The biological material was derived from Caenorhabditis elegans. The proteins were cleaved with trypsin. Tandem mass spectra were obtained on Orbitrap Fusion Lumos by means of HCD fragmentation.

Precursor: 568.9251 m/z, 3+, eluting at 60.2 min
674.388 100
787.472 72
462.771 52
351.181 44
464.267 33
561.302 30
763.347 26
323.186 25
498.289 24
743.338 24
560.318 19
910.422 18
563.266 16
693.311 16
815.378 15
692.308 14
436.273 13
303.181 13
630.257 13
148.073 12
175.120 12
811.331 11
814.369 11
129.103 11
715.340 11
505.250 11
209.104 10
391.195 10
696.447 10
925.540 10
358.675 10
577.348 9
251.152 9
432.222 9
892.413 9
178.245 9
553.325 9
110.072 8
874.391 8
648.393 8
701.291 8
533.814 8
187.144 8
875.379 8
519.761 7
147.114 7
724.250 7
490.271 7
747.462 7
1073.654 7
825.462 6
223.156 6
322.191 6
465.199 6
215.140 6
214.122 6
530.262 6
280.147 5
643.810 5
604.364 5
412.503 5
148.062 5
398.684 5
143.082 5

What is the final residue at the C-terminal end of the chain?
R, that is, arginine.

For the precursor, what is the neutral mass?
1703.753 Da, from (m/z − 1.00728) × 3.

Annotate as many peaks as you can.
175.120 y1, 303.181 y2, 398.684 b8-H2O 2+, 432.222 y3, 563.266 y4, 630.257 b6, 692.308 y5, 715.340 a7, 743.338 b7, 763.347 y6, 814.369 b8, 815.378 y14-H2O 2+, 874.391 y7-NH3

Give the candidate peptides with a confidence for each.
GDRDEGIAQAEMEQR (near certain, 99%)
Likely also present: AAAHILAVSER, charge 2, m/z 569.32; its peaks: 143.082 b2, 214.122 b3, 351.181 b4, 391.195 y3, 464.267 b5, 561.302 y5, 577.348 b6, 674.388 y6, 747.462 b8, 787.472 y7